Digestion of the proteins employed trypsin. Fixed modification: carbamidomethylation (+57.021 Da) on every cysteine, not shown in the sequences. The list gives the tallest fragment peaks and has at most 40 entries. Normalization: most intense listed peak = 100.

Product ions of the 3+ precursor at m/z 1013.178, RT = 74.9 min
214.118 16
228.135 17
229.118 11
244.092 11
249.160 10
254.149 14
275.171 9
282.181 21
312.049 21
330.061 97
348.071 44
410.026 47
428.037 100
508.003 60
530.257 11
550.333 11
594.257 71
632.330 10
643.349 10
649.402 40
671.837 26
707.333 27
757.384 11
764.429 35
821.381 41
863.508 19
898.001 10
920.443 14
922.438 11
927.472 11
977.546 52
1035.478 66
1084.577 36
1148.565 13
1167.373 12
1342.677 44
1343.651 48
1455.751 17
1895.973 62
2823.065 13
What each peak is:
214.118: VN internal
228.135: NL internal
229.118: DL internal
275.171: y2
282.181: b3-H2O
530.257: y5-CH4SO
550.333: b5
594.257: y5
649.402: b6
671.837: b12(2+)
707.333: y6
757.384: y7-CH4SO
764.429: b7
821.381: y7
863.508: b8
920.443: y8
977.546: b9
1035.478: y9
1148.565: y10
1342.677: b12
1455.751: b13
Proposed sequence: VSLIHVDVNYSDLYTGLIDVNLGDM(ox)QK (secure, 99%)
Modified residues: oxidation on M25
Elemental formula: C134H213N33O45S
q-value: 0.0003
Precursor neutral mass: 3036.512 Da
Order not fixed by the main ion series: V1-H5, Y10-D12, Y14-L17, G23-M25, Q26-K27